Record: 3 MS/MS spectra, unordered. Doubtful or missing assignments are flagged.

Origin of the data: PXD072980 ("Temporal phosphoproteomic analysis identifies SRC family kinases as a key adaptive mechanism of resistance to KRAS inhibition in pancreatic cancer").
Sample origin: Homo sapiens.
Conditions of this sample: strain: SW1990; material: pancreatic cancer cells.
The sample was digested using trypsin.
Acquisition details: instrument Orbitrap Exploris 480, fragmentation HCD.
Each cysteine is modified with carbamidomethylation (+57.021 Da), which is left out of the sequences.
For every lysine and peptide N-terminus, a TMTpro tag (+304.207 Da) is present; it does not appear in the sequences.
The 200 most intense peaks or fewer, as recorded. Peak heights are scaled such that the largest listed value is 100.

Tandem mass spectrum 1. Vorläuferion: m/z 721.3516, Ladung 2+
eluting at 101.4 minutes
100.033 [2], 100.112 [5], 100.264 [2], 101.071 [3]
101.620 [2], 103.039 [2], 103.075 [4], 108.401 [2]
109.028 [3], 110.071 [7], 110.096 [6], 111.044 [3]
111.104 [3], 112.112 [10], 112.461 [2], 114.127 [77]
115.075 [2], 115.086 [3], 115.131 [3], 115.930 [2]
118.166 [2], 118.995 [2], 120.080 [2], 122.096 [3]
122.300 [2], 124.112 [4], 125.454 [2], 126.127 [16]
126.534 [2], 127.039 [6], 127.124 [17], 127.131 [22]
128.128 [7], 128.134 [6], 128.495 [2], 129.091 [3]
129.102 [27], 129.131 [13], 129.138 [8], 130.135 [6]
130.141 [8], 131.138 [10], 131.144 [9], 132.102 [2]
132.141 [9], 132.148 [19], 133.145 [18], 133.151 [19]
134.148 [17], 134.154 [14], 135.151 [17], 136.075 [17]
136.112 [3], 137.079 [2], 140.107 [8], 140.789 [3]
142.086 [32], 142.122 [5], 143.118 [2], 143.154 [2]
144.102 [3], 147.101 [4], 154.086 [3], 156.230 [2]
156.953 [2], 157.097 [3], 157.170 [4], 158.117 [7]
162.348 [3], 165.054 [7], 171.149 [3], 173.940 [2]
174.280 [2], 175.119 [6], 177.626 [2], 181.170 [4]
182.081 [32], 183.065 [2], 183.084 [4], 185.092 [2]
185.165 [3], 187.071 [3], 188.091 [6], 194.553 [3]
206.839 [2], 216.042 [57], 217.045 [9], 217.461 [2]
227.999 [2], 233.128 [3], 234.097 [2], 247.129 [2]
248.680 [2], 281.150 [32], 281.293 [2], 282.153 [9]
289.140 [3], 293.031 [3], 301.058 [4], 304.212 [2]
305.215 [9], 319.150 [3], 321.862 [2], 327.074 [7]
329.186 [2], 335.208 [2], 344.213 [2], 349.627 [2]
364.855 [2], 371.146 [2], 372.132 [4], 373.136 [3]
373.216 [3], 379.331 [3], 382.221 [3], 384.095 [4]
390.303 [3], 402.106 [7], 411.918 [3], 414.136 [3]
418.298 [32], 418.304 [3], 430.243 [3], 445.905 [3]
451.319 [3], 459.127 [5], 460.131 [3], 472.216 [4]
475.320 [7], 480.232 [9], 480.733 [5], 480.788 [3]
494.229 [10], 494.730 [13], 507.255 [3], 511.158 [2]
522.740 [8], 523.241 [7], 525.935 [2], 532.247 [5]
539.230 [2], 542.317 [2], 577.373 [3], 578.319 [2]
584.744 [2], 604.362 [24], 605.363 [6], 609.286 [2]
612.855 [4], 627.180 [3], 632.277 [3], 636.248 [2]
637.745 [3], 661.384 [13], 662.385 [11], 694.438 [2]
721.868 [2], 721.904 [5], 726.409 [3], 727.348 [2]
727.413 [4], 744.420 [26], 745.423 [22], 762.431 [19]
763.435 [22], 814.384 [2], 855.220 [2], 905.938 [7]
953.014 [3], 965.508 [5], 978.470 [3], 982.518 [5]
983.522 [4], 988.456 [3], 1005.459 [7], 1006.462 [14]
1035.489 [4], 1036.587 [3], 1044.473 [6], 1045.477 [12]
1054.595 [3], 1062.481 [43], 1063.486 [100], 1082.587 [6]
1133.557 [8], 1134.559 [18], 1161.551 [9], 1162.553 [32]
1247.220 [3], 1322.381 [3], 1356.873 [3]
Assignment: IGEGTY(ph)GVVY (0.99)
Assigned peaks: 216.04: Y(ph) immonium | 1062.48: b7 | 182.08: y1 | 418.30: b1 | 281.15: y2 | 744.42: b5-H2O | 604.36: b3 | 127.13: reporter | 745.42: b5-H2O 13C | 133.15: reporter | 132.15: reporter | 762.43: b5 | 133.15: reporter | 127.12: reporter | 135.15: reporter | 136.08: Y immonium | 134.15: reporter | 126.13: reporter | 134.15: reporter | 129.13: reporter | 661.38: b4 | 131.14: reporter | 1161.55: b8 | 282.15: y2 13C | 217.05: Y(ph) immonium 13C | 132.14: reporter | 131.14: reporter | 305.22: tag ion | 130.14: reporter | 1133.56: a8 | 129.14: reporter | 128.13: reporter | 475.32: b2 | 402.11: internal GTY(ph) | 1005.46: b6 | 128.13: reporter | 130.14: reporter | 1044.47: b7-H2O | 605.36: b3 13C | 459.13: internal GTY(ph)G | 384.10: internal GTY(ph)-H2O | 183.08: y1 13C | 390.30: a1 | 460.13: internal GTY(ph)G 13C | 137.08: Y immonium 13C

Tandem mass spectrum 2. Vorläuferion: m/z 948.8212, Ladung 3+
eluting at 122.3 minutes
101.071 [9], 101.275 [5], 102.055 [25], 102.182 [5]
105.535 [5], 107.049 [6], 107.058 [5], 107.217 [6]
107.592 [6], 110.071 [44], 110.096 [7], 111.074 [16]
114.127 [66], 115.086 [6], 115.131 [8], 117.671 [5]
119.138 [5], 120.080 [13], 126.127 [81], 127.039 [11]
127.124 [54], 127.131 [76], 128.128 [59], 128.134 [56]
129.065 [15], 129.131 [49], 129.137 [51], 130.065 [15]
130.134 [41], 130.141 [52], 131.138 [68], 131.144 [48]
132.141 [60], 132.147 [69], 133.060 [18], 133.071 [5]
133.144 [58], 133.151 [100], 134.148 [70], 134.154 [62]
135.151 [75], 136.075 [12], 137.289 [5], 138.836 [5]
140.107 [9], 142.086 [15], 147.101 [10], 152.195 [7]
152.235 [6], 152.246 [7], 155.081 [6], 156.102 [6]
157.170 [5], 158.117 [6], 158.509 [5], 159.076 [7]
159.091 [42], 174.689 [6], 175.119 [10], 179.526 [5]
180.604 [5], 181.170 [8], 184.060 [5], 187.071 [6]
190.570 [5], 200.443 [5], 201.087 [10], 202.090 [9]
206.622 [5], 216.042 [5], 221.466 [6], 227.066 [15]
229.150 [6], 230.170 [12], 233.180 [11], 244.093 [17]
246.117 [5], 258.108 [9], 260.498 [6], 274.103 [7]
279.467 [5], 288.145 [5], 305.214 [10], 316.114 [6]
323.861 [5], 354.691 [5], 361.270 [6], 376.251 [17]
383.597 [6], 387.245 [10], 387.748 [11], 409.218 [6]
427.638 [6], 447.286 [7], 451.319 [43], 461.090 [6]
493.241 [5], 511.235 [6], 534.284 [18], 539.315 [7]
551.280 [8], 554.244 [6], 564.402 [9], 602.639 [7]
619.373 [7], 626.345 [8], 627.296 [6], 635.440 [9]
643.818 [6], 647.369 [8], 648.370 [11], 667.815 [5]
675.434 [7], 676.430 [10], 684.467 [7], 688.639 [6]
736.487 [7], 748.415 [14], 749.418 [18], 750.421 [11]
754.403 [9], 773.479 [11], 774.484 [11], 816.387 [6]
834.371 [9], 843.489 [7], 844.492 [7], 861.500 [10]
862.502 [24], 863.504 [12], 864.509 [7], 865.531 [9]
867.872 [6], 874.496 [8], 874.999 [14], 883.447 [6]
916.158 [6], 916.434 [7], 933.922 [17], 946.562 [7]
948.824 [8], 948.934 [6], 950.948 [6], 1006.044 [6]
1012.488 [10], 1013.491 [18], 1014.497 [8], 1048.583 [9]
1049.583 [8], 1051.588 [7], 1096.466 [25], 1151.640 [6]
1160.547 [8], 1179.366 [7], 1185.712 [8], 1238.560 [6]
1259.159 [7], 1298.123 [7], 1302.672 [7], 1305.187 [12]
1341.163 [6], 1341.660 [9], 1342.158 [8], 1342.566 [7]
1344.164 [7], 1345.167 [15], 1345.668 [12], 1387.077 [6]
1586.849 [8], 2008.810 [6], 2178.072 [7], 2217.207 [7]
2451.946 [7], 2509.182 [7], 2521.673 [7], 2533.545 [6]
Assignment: AY(ph)TNFDAERDALNIETAIK as its M+1 isotope (0.75) / AYT(ph)NFDAERDALNIETAIK as its M+1 isotope (0.15)
Assigned peaks for the leading candidate: 133.15: reporter | 126.13: reporter | 127.13: reporter | 135.15: reporter | 134.15: reporter | 132.15: reporter | 131.14: reporter | 134.15: reporter | 132.14: reporter | 128.13: reporter | 133.14: reporter | 128.13: reporter | 127.12: reporter | 130.14: reporter | 129.14: reporter | 129.13: reporter | 131.14: reporter | 451.32: y1 | 130.13: reporter | 1096.47: b6 | 102.06: E immonium | 376.25: b1 | 875.00: y13^2 13C | 120.08: F immonium | 136.08: Y immonium | 305.21: tag ion | 834.37: b4 | 635.44: y3 | 564.40: y2 | 865.53: y5 | 874.50: y13^2 | 736.49: y4 | 216.04: Y(ph) immonium

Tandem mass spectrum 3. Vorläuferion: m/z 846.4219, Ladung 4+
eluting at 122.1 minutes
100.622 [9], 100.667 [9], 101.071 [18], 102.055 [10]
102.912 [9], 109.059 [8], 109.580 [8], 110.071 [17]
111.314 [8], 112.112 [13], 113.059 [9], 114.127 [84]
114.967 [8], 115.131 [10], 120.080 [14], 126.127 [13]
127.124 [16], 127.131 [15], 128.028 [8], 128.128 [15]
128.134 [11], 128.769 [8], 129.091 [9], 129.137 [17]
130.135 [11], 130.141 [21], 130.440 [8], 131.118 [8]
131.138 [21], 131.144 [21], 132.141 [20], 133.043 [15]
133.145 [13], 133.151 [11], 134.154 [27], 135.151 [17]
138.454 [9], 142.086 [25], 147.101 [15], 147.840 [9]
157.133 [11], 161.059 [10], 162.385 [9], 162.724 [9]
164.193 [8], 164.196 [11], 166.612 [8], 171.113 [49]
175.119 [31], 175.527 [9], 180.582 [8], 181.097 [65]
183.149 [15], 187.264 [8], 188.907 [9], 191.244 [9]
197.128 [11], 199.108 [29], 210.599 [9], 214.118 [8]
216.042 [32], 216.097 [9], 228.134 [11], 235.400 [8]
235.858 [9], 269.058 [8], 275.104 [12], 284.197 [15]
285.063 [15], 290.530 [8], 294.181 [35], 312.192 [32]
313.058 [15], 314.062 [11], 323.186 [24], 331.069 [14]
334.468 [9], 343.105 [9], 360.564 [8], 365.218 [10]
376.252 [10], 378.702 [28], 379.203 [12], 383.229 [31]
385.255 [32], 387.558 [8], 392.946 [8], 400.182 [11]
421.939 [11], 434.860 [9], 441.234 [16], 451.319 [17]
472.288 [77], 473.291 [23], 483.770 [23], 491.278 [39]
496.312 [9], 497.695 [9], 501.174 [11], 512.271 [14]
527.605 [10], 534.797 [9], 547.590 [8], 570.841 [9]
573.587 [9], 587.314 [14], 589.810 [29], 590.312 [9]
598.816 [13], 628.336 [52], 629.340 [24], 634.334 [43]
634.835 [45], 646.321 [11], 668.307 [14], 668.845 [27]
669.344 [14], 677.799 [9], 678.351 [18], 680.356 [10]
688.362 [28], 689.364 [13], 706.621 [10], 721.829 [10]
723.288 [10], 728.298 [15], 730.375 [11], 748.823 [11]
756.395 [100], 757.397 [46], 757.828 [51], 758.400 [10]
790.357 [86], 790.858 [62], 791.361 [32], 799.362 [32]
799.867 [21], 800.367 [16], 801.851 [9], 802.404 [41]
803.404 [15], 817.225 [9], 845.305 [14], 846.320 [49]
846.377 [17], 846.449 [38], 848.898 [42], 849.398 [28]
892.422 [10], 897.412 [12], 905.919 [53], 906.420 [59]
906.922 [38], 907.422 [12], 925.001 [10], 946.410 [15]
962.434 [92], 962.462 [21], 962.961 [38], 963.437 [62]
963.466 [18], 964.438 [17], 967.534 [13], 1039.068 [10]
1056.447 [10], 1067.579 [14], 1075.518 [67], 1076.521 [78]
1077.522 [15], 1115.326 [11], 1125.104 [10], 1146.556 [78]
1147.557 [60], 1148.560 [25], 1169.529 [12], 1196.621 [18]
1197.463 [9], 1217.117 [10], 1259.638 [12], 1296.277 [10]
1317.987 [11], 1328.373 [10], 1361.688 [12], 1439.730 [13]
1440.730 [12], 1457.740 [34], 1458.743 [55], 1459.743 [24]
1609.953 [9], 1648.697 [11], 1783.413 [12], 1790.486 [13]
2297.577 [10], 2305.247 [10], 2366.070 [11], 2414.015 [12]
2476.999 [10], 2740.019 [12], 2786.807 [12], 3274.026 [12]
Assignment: ADHQPLTEASY(ph)VNLPTIALCNTDSPLR as its M+2 isotope (0.80) / ADHQPLTEAS(ph)YVNLPTIALCNTDSPLR as its M+2 isotope (0.15)
Assigned peaks for the leading candidate: 756.40: b4 | 962.43: y8 | 790.36: b11-H2O^2 | 1076.52: y9 13C | 1146.56: y10 | 472.29: y4 | 1075.52: y9 | 181.10: internal PT-H2O | 790.86: b11-H2O^2 13C | 963.44: y8 13C | 1147.56: y10 13C | 906.42: b13^2 13C | 1458.74: y13 13C | 905.92: b13^2 | 628.34: b3 | 171.11: internal PT-CO | 757.40: b4 13C | 634.84: b9^2 13C | 634.33: b9^2 | 848.90: b12^2 | 802.40: y7 | 491.28: b2 | 962.96: b14^2 13C | 906.92: b13^2 13C2 | 294.18: internal PLT-H2O | 1457.74: y13 | 216.04: Y(ph) immonium | 385.26: y3 | 312.19: internal PLT | 791.36: b11-H2O^2 13C2 | 799.36: b11^2 | 383.23: internal PTIA | 175.12: y1 | 199.11: internal PT | 589.81: b8-H2O^2 | 378.70: b4^2 | 849.40: b12^2 13C | 688.36: y6 | 134.15: reporter | 668.85: b10-H2O^2 | 1148.56: y10 13C2 | 1459.74: y13 13C2 | 629.34: b3 13C | 483.77: b6^2 | 473.29: y4 13C | 799.87: b11^2 13C | 131.14: reporter | 962.46: b14^2 | 130.14: reporter | 131.14: reporter | 132.14: reporter | 963.47: b14^2 13C2 | 1196.62: b8 | 101.07: Q immonium | 129.14: reporter | 110.07: H immonium | 135.15: reporter | 964.44: y8 13C2 | 441.23: internal PLTE | 127.12: reporter | 800.37: b11^2 13C2 | 128.13: reporter | 127.13: reporter | 133.04: C(cam) immonium | 803.40: y7 13C | 313.06: internal SY(ph)-H2O | 1077.52: y9 13C2 | 669.34: b10-H2O^2 13C | 587.31: y5 | 512.27: internal PLTEA | 331.07: internal SY(ph) | 1067.58: b7 | 1439.73: y13-H2O | 689.36: y6 13C | 133.15: reporter | 126.13: reporter | 598.82: b8^2 | 907.42: b13^2 13C3 | 897.41: b13-NH3^2 | 1440.73: y13-H2O 13C | 1259.64: y11 | 379.20: b4^2 13C | 501.17: internal ASY(ph)V | 228.13: y4-NH3^2 | 128.13: reporter | 133.15: reporter | 130.14: reporter | 102.06: E immonium | 376.25: b1 | 758.40: b4 13C2 | 343.11: internal Y(ph)V | 216.10: internal NT | 590.31: b8-H2O^2 13C | 496.31: internal PTIAL | 214.12: internal VN